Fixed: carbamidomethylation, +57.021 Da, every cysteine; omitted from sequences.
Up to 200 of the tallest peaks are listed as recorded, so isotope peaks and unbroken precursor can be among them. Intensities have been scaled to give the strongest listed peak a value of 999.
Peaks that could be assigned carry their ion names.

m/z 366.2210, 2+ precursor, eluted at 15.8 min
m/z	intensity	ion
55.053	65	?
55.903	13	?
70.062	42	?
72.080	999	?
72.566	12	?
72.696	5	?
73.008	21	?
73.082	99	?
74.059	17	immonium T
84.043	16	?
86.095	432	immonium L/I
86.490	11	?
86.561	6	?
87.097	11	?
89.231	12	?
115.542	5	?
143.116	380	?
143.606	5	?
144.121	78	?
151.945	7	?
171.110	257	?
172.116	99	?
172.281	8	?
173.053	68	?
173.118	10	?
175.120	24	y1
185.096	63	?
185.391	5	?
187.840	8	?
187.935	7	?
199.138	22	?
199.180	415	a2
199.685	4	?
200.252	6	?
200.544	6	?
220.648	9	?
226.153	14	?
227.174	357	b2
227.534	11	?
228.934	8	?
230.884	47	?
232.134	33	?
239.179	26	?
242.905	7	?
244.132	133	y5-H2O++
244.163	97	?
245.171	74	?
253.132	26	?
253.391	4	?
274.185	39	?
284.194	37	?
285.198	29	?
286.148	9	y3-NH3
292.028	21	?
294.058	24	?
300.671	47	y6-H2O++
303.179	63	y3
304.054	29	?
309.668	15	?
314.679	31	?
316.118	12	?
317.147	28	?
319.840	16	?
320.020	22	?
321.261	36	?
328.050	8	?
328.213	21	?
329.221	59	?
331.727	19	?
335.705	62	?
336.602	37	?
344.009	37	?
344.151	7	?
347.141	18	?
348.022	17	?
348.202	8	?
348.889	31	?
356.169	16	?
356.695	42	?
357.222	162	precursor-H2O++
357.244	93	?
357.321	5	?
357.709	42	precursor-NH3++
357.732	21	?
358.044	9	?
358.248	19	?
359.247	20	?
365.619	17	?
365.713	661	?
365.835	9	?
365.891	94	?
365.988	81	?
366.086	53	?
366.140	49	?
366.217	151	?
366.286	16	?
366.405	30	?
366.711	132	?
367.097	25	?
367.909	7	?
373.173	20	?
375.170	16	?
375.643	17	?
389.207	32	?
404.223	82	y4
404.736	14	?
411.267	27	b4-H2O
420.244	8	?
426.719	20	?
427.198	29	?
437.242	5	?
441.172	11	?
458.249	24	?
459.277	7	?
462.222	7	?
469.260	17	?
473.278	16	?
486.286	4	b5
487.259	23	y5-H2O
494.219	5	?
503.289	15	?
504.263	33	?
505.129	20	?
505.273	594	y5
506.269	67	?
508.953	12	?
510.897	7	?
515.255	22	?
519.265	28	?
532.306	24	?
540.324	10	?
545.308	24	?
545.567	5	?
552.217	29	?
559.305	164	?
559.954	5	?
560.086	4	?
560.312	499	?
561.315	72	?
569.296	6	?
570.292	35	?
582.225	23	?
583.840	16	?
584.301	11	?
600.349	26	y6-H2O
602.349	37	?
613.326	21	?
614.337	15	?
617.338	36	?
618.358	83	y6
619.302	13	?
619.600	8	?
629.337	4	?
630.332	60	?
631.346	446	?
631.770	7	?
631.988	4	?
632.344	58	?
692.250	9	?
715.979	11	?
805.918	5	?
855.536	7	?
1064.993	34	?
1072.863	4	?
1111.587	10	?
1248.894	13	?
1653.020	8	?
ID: LLTTGAR
How sure: good
Theoretical neutral mass: 730.4337 Da; Backbone bonds with an ion: 6 of 6; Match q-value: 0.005; Measured neutral mass: 730.427 Da; Specificity: one end was not made by the enzyme

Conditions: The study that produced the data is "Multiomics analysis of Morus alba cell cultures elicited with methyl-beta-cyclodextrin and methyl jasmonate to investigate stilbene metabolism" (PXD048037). organism=Morus alba. Conditions of this sample: material: suspension culture cells; extract: total protein, phenol extraction, tryptic digest; time: 24 h. The enzyme used for digestion was trypsin. The mass spectrometer used was 6550 iFunnel Q-TOF LC/MS, with CID as the fragmentation method.